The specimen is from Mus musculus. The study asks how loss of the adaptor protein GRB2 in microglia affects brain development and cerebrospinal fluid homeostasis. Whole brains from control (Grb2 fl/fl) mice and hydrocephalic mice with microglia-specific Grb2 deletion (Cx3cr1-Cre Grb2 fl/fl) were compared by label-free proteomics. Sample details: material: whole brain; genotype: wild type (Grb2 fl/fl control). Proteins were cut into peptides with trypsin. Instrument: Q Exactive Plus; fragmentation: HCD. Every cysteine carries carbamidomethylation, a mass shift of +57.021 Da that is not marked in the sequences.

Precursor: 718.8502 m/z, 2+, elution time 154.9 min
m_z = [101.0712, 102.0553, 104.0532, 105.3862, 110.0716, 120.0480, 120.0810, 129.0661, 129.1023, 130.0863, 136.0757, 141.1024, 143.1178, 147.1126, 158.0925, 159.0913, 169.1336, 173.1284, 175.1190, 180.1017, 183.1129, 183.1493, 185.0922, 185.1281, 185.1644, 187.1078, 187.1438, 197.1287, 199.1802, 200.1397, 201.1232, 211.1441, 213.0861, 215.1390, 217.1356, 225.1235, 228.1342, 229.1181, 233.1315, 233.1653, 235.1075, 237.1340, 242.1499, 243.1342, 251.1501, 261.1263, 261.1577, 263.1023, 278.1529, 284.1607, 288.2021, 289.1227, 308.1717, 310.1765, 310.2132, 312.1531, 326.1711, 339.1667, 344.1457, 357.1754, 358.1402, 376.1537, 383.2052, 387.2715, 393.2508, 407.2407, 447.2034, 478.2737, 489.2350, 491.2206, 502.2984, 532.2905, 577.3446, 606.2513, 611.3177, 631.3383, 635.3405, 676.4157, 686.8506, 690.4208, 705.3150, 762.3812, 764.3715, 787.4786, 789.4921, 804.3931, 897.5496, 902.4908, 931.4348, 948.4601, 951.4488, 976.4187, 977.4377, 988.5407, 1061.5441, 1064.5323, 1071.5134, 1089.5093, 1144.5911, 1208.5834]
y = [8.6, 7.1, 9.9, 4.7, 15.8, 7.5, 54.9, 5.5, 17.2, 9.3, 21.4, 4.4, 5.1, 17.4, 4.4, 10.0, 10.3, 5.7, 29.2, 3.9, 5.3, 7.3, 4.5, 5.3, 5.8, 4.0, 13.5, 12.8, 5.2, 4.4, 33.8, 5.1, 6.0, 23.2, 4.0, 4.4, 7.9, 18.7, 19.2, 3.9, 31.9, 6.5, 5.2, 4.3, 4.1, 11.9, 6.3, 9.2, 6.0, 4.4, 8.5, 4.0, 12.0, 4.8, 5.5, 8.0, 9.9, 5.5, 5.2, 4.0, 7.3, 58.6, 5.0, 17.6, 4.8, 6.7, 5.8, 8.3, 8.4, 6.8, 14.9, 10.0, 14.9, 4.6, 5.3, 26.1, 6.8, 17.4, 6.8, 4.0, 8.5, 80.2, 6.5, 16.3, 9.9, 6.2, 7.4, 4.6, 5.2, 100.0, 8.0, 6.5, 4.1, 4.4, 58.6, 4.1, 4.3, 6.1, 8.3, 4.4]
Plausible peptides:
* DLM[Oxidation]LWMEDVIR (99%)
PTMs: oxidation on M3 | Formula: C63H101N15O19S2 | Calculated mass: 1435.6840 Da | Share of listed intensity explained: 47% | From protein: Spectrin beta chain, non-erythrocytic 1 (Sptbn1, Q62261) | Protein positions: 1922-1932 | Species: Mus musculus | Neutral mass: 1435.686 Da
Explained peaks: {"imm. E": 102.0553, "imm. M": 104.0532, "y1-NH3": 158.0925, "imm. W": 159.0913, "y1": 175.1190, "a2": 201.1232, "b2": 229.1181, "internal LM[Oxidation]-CO": 233.1315, "internal LM[Oxidation]": 261.1263, "y2": 288.2021, "b3-CH4SO": 312.1531, "internal EDV": 344.1457, "b3-H2O": 358.1402, "b3": 376.1537, "y3": 387.2715, "internal M[Oxidation]LW": 447.2034, "b4": 489.2350, "y4": 502.2984, "b5-CH4SO": 611.3177, "y5": 631.3383, "precursor-CH4SO 2+": 686.8506, "y6": 762.3812, "y7-NH3": 931.4348, "y7": 948.4601, "y8": 1061.5441, "y9": 1208.5834}